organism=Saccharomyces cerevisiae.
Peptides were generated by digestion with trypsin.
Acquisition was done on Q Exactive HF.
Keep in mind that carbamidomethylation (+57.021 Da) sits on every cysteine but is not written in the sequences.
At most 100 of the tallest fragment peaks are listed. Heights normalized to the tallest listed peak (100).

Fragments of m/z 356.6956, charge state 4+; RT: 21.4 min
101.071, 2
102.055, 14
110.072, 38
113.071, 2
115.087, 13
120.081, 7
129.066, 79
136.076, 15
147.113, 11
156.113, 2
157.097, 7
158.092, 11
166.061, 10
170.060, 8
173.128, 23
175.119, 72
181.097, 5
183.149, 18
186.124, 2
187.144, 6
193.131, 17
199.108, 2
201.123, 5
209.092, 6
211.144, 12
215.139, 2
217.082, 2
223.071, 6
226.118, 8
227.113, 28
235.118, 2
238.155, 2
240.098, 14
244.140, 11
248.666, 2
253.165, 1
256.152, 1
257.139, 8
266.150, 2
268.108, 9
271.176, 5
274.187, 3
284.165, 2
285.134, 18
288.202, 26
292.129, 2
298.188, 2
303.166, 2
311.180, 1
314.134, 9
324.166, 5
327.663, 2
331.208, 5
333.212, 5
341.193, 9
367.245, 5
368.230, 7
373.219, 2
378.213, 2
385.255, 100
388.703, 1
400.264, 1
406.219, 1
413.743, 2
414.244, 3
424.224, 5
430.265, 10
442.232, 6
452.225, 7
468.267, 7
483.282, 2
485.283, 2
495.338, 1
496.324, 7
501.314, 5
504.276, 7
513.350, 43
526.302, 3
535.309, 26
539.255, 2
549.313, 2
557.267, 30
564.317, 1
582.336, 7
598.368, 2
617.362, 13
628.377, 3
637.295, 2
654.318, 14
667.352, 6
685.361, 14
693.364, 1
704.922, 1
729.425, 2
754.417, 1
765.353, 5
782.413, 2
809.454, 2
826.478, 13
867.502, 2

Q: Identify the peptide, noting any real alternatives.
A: EQPSRPTDKPLR [very high, 99%]

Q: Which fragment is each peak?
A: y1 +R 175.119, y2 +L 288.202, y3 +P 385.255, y3^2 193.131, y4 +K 513.350, y5 +D 628.377, y6 +T 729.425, y7 +P 826.478, y7^2 413.743, y9^2 +SR 535.309, y1-NH3 158.092, y2-NH3 271.176, y3-H2O 367.245, y3-NH3 368.230, y4-H2O 495.338, y4-NH3 496.324, y4-NH3^2 248.666, y7-NH3 809.454, y8-NH3^2 483.282, y9-H2O^2 526.302, b2-H2O 240.098, a1 102.055, internal-PTD 314.134, internal-PSR 341.193, internal-PTDK 442.232, internal-PSRPTD 654.318, immonium Q 101.071

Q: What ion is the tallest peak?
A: You are looking at y3 at m/z 385.255, which corresponds to the last 3 residues (PLR), charge 1+.